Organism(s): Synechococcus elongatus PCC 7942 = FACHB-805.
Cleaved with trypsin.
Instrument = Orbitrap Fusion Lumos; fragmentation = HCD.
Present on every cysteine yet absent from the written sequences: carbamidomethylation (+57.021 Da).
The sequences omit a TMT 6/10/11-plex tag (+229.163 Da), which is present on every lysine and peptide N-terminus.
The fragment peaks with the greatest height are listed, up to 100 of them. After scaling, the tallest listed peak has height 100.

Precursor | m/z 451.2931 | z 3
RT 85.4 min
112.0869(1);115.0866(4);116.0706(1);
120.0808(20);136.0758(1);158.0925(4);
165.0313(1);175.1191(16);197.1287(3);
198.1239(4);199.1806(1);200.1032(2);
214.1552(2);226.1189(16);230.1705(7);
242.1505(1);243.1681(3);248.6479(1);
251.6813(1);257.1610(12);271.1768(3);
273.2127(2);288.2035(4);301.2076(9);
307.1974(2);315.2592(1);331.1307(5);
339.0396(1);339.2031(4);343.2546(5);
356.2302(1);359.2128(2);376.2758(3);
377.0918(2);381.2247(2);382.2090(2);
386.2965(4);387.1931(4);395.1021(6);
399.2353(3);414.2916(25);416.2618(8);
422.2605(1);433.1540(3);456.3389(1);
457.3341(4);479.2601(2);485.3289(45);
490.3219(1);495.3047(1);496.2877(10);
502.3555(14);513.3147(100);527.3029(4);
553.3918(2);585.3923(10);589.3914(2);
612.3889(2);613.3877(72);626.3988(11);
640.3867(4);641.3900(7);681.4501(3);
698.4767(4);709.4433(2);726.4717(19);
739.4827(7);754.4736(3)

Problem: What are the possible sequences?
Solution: ALAQLLPQLR
Reliability: confident

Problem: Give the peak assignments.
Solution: [(175.1191, "y1"), (288.2035, "y2"), (416.2618, "y3"), (513.3147, "y4"), (257.1610, "y4++"), (626.3988, "y5"), (739.4827, "y6"), (301.2076, "b1"), (414.2916, "b2"), (485.3289, "b3"), (613.3877, "b4"), (726.4717, "b5"), (158.0925, "y1-NH3"), (271.1768, "y2-NH3"), (399.2353, "y3-NH3"), (495.3047, "y4-H2O"), (496.2877, "y4-NH3"), (248.6479, "y4-NH3++"), (709.4433, "b5-NH3"), (273.2127, "a1"), (386.2965, "a2"), (457.3341, "a3"), (585.3923, "a4"), (698.4767, "a5"), (198.1239, "PQ-CO internal"), (200.1032, "AQ internal"), (214.1552, "QL-CO internal"), (226.1189, "PQ internal"), (242.1505, "QL internal"), (339.2031, "LPQ internal"), (112.0869, "imm. R-NH3"), (230.1705, "intact tag")]

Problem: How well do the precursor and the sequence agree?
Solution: Against the calculated m/z of 451.2923, the error is +1.8 ppm.

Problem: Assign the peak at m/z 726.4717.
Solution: Assignment for m/z 726.4717: b5, i.e. the first 5 residues (ALAQL), charge 1+.

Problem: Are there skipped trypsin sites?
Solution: Zero.

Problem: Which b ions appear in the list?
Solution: b1, b2, b3, b4 and b5.